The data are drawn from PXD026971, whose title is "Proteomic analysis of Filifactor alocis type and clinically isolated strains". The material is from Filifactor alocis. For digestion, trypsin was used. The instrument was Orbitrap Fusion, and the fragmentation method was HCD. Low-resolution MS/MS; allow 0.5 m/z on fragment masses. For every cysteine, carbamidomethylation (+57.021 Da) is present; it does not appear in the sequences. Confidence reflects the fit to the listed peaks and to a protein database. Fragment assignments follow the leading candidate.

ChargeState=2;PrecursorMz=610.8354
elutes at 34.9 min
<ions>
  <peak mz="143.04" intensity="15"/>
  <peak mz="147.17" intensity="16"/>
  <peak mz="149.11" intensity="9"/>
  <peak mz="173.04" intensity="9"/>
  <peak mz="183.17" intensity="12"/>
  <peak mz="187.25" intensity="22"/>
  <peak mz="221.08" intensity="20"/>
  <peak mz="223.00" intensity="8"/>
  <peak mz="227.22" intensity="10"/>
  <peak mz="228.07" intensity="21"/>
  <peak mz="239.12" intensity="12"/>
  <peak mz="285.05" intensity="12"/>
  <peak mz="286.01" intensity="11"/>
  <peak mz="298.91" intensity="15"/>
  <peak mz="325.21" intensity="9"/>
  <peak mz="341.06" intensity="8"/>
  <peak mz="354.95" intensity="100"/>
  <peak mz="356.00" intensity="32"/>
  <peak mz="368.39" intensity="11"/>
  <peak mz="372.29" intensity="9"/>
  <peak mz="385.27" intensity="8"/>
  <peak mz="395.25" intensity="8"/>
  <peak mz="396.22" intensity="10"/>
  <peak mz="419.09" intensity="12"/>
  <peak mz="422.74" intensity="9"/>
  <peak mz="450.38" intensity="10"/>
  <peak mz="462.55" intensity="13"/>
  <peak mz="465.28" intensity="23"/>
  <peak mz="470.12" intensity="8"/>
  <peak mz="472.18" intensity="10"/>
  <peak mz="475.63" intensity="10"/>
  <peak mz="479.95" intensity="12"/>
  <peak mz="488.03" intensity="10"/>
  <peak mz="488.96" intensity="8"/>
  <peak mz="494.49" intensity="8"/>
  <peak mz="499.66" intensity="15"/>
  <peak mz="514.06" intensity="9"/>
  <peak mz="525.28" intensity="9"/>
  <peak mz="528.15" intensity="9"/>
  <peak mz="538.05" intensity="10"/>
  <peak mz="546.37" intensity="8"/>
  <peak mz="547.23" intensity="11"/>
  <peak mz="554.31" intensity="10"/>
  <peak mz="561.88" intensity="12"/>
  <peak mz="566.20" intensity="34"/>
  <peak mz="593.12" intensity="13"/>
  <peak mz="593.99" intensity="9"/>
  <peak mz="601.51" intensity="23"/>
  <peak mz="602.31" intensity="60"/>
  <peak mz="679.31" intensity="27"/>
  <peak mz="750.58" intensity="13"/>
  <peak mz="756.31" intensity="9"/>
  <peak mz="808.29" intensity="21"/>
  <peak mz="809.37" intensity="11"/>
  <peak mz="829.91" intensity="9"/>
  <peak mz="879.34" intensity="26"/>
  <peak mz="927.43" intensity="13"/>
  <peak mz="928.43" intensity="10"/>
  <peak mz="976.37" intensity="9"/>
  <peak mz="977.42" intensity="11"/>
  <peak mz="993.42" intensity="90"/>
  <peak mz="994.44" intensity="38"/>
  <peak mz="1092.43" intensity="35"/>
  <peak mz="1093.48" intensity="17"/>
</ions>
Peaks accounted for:
- 993.42: y_9
- 994.44: y_9 isotope
- 1092.43: y_10
- 566.20: y_5
- 679.31: y_6
- 879.34: y_8
- 465.28: y_4
- 808.29: y_7
- 228.07: b_2
- 1093.48: y_10 isotope
- 147.17: y_1
- 927.43: b_9
- 809.37: y_7 isotope
- 396.22: b_4-NH3
- 525.28: b_5-NH3
- 756.31: b_7
- 976.37: y_9-NH3
- 395.25: b_4-H2O
- 385.27: a_4
Possible sequences:
1. KVNAELTGNFK 99%
Modifications: none | Formula: C54H89N15O17 | Calculated mass: 1219.6561 Da | Bond coverage: 9 of 10 | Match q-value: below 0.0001 | Measured neutral mass: 1219.656 Da | Order not fixed by the main ion series: G8-N9